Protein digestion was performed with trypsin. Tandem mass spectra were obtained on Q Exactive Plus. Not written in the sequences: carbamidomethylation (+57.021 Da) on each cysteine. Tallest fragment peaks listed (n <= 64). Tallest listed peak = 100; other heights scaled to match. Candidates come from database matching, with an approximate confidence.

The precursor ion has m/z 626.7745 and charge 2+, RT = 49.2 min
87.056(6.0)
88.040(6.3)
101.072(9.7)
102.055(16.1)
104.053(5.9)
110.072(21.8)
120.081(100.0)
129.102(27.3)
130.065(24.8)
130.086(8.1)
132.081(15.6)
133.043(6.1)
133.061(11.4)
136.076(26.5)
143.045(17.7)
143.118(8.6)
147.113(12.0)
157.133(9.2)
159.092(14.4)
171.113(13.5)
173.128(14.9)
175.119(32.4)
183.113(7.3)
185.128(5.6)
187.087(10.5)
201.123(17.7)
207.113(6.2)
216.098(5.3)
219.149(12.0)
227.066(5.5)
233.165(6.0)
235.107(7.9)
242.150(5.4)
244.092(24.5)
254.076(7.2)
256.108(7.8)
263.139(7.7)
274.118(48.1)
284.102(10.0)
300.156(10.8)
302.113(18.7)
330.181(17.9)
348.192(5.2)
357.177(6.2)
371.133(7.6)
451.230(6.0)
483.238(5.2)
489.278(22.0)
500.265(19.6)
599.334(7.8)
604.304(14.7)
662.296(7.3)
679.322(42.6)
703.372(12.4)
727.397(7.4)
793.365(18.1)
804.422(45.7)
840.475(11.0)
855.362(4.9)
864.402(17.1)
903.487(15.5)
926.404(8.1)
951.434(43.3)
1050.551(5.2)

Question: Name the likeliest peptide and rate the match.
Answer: {"DWSANPMFER": "high, 99%"}

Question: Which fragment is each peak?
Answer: 87.06: N immonium; 88.04: a1; 102.06: E immonium; 104.05: M immonium; 120.08: F immonium; 159.09: W immonium; 175.12: y1; 274.12: a2; 284.10: b2-H2O; 302.11: b2; 371.13: b3-H2O; 451.23: y3; 662.30: y5-NH3; 679.32: y5; 793.37: y6; 864.40: y7; 951.43: y8
Probably mixed in: LSFVTVDSNLR, charge 2, m/z 625.84; its peaks: 201.12: b2; 348.19: b3; 489.28: y4; 604.30: y5; 703.37: y6; 804.42: y7; 903.49: y8; 1050.55: y9